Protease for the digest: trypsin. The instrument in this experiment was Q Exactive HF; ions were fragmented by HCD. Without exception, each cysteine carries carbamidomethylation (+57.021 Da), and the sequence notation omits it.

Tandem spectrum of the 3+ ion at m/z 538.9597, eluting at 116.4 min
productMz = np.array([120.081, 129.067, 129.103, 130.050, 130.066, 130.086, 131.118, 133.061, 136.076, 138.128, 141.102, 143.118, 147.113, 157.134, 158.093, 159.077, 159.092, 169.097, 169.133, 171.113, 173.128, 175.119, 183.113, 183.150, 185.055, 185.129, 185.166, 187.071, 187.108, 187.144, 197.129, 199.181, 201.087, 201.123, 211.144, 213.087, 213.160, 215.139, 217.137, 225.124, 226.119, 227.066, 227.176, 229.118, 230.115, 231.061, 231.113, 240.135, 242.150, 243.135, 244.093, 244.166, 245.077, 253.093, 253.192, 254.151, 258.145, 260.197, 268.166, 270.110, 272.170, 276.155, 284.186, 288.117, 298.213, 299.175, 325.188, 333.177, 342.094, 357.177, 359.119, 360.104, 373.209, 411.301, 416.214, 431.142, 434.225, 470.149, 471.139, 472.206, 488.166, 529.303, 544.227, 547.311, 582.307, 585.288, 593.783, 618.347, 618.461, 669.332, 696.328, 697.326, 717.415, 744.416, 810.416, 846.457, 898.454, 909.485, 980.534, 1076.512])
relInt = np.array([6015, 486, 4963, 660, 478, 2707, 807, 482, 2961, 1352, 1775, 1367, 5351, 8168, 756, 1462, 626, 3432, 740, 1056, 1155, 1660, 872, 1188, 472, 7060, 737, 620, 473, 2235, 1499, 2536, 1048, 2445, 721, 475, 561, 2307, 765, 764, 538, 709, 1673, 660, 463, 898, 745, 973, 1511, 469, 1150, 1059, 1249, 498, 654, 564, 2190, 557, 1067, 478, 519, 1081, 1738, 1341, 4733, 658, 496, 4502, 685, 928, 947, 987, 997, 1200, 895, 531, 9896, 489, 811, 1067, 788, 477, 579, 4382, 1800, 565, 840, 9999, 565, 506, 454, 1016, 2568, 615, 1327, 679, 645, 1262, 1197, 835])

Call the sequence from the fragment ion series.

Precursor m/z = 538.9597, charge = 3+, neutral mass = 1613.857 Da.

y series, C-terminal residue first, counted from water plus a proton (19.018):
y1 147.113: +128.095 = K
y2 276.155: +129.042 = E
y3 333.177: +57.022 = G
y4 434.225: +101.048 = T
y5 547.311: +113.086 = L/I
y6 618.347: +71.036 = A
y7 717.415: +99.068 = V
y8 846.457: +129.042 = E
y10 1076.512: +230.055 = perhaps D + D
From the last y ion to the whole peptide (MH+): 538.35 = a stretch that the mass alone does not identify

From the N-terminus, the b series, with one proton (1.007) as its origin:
b2 185.129: +184.122 = maybe A + L/I; order not shown
b3 298.213: +113.084 = L/I
b4 411.301: +113.088 = L/I
b? 898.454: +487.153 = a stretch that the mass alone does not identify

Given the precursor mass, the b ion at 411.301 and the y ion at 1076.512 break bonds that are 128.06 apart: Q

Together the steps give [gap 184.122]LLQ[gap 230.055]EVALTGEK, with each open stretch written as its mass. Read L as L or I.

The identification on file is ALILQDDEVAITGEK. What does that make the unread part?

184.122 = AL (calculated 184.121)
230.055 = DD (calculated 230.054)
The peptide's calculated mass is 1613.851 Da.

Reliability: 0.99
Peak annotations: 618.347 y6, 434.225 y4, 157.134 a2, 185.129 b2, 147.113 y1, 129.103 y1-H2O, 298.213 b3, 333.177 y3, 547.311 y5, 130.086 y1-NH3, 717.415 y7, 199.181 int. LI-CO, 201.123 int. EV-CO, 215.139 int. IT, 187.144 int. IT-CO, 258.145 y2-H2O, 227.176 int. LI, 242.150 int. LQ, 197.129 int. IT-H2O, 159.077 int. TG, 143.118 int. VA-CO, 288.117 int. TGE, 245.077 int. DE, 411.301 b4, 244.093 int. QD, 276.155 y2, 472.206 int. LQDD, 171.113 int. VA, 360.104 int. DDE, 359.119 int. QDD, 357.177 int. LQD, 231.061 int. DD, 416.214 y4-H2O, 593.783 y11-H2O^2, 1076.512 y10, 488.166 int. QDDE, 227.066 int. DE-H2O, 342.094 int. DDE-H2O, 846.457 y8, 229.118 int. EV, 898.454 b8, 187.071 int. GE, 270.110 int. TGE-H2O, 130.066 y2-NH3^2, 529.303 y5-H2O